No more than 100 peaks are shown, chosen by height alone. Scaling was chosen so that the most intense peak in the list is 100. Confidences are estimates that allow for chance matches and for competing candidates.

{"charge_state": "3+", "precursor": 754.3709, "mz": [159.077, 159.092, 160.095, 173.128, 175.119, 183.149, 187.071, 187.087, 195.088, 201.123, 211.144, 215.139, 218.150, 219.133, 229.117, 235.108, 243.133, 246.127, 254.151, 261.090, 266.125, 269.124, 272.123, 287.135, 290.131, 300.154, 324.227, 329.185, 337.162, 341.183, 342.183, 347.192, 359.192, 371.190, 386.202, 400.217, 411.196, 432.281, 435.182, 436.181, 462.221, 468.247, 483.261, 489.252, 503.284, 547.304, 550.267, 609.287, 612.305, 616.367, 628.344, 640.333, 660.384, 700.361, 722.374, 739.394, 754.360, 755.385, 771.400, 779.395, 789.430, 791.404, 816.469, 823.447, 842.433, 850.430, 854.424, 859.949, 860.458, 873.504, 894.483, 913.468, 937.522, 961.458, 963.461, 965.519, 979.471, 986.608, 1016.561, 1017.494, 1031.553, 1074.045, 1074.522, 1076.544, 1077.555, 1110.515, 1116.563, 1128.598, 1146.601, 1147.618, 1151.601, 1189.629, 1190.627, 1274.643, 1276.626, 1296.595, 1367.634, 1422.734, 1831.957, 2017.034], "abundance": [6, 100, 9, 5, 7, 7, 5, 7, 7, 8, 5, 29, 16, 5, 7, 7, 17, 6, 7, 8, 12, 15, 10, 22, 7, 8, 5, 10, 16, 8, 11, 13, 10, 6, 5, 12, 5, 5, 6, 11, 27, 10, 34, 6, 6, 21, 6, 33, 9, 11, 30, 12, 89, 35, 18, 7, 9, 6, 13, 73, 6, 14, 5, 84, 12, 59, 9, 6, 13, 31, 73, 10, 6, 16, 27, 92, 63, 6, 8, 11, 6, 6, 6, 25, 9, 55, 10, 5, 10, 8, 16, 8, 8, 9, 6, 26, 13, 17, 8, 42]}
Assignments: y2 at 218.150; y3 at 347.192; y4 at 462.221; y5 at 609.287; y6 at 722.374; y7 at 779.395; y8 at 850.430; y9 at 979.471; y10 at 1110.515; y11 at 1296.595; y12 at 1367.634; b2 at 195.088; b3 at 266.125; b4 at 337.162; b6 at 547.304; b7 at 660.384; b8 at 823.447; b9 at 894.483; b10 at 965.519; b10²⁺ at 483.261; b11 at 1151.601; y2-NH3 at 201.123; y3-H2O at 329.185; y9-H2O at 961.458; a10 at 937.522; int. PI-CO at 183.149; int. PI at 211.144; int. YA at 235.108; int. ME at 261.090; int. PIL at 324.227; int. EAGL at 371.190; W immonium at 159.092; W immonium M+1 at 160.095
Shortlist:
1. GHAAPILYAAWMEAGLFDEAK 99%
Elemental formula: C105H153N25O29S | Monoisotopic mass: 2260.0987 Da | Explained intensity: 58% | Taxon: Nematostella vectensis | Observed mass: 2260.091 Da | Residues the ladder does not order: G1-H2, P5-I6, A20-K21

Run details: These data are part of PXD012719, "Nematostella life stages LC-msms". The sample under study is from Nematostella vectensis. Proteolytic enzyme: trypsin. Instrument for these spectra: Q Exactive. Fragment m/z values are singly charged equivalents where a charge could be assigned, and as recorded otherwise.